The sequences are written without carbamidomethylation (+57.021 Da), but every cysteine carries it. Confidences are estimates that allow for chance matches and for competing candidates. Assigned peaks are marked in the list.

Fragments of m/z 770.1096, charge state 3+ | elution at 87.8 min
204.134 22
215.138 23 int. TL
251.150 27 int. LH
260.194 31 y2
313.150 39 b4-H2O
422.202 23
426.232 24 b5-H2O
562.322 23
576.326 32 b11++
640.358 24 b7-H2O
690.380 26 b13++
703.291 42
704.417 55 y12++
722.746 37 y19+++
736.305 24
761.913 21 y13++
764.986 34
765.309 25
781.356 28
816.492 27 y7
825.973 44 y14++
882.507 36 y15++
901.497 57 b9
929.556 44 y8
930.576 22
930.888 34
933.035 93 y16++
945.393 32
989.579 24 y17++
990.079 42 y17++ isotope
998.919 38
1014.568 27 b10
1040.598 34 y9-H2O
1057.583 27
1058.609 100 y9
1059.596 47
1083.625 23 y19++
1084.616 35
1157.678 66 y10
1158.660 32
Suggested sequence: AASTLTIKDLHVEIEGKEILK
Certainty: almost certain
Elemental formula: C103H178N26O33 | Mass error: +0.9 ppm | Explained intensity: 66% | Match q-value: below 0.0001 | Source protein: YurY (BATR1942_14270, A0ABN3ZCF9) | Location: 2-22 | Protein's organism: Bacillus atrophaeus | Precursor neutral mass: 2307.307 Da | Residues the ladder does not order: S3-T4, E15-I19, L20-K21

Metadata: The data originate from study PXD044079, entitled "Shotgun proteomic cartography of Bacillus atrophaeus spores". The sample derives from Bacillus atrophaeus ATCC 9372. Sample conditions: strain: ATCC 9372; material: spores; extract: SDS-PAGE single band, trypsin digest. The proteins underwent trypsin digestion. Tandem mass spectra were obtained on Q Exactive HF.